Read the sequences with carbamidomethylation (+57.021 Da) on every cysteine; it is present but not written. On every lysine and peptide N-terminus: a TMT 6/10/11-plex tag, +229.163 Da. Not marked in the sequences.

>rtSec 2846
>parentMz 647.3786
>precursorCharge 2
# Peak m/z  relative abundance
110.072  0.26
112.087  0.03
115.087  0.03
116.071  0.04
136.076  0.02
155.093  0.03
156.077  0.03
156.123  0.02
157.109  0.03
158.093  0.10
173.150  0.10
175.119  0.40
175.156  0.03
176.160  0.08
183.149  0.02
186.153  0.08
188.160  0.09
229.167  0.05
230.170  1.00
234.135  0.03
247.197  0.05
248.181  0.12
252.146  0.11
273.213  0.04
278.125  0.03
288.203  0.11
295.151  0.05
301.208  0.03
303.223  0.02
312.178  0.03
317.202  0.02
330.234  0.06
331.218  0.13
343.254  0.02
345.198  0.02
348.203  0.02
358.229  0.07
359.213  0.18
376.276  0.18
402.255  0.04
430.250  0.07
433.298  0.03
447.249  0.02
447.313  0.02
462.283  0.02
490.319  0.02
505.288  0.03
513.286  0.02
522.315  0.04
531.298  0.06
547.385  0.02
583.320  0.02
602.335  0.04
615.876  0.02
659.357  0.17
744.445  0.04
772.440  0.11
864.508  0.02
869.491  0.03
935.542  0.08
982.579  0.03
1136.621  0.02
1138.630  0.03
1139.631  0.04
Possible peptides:
1. EATAGLPIHR	99%
PTMs: only the fixed ones; Elemental formula: C54[13C]4H97N16[15N]O16; Error: +1.8 ppm; Intensity explained: 63%; From protein: ATP synthase subunit beta, chloroplastic (atpB, Q4G3C8); Taxon: Emiliania huxleyi; Neutral mass: 1292.743 Da; Order taken from the database: none
Assignments: {"imm H": 110.07, "imm R-NH3": 112.09, "y1-H2O": 157.11, "y1-NH3": 158.09, "y1": 175.12, "tag ion": 230.17, "y2-NH3": 295.15, "y2": 312.18, "a1": 331.22, "int. PIH": 348.20, "b1": 359.21, "a2": 402.26, "b2": 430.25, "y4-NH3": 505.29, "b3-H2O": 513.29, "y4": 522.32, "b3": 531.30, "b4": 602.34, "b5": 659.36, "a6": 744.45, "b6": 772.44, "y8": 864.51, "b7": 869.49, "y9": 935.54, "b8": 982.58}

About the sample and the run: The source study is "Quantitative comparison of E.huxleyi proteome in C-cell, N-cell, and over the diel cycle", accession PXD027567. The origin of the sample is Emiliania huxleyi. Protease used: trypsin. Precursors were fragmented using HCD; instrument: Q Exactive HF.